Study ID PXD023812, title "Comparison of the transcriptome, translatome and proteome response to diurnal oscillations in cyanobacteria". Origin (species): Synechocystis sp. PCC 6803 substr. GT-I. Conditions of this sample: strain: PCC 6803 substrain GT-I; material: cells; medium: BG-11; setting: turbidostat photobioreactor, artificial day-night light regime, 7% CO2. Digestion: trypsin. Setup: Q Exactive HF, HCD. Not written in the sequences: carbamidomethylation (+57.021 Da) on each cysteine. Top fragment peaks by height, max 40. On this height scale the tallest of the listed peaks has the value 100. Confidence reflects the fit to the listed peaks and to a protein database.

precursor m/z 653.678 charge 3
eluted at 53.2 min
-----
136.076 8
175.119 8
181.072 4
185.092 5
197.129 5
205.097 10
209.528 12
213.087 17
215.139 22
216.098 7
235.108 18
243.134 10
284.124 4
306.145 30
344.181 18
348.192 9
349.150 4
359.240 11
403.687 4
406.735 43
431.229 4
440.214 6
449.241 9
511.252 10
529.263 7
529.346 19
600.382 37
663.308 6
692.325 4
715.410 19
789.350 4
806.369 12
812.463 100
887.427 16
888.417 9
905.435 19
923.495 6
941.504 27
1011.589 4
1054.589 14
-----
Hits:
1. EISQAYNVLEPDAGIALR [0.99]
PTMs: none; Calculated monoisotopic mass: 1958.0109 Da; Matched intensity: 79%; Bonds covered: 12 of 17; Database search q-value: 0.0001; From protein: Putative peroxiredoxin sll0755 (sll0755, Q55624); Protein positions: 109-126; Residues whose order the peaks leave open: E1-I2, S3-A5, G14-I15, A16-L17
Fragment assignments: Imm-Y at 136.076; y1 at 175.119; internal PD-CO at 185.092; internal PD at 213.087; a2 at 215.139; internal SQ at 216.098; internal AY at 235.108; b2 at 243.134; internal PDA at 284.124; internal AYN at 349.150; y3 at 359.240; y8++ at 406.735; b4-H2O at 440.214; b5-H2O at 511.252; b5 at 529.263; y5 at 529.346; y6 at 600.382; b6 at 692.325; y7 at 715.410; b7 at 806.369; y8 at 812.463; b8-H2O at 887.427; b8-NH3 at 888.417; b8 at 905.435; y9-H2O at 923.495; y9 at 941.504; y10 at 1054.589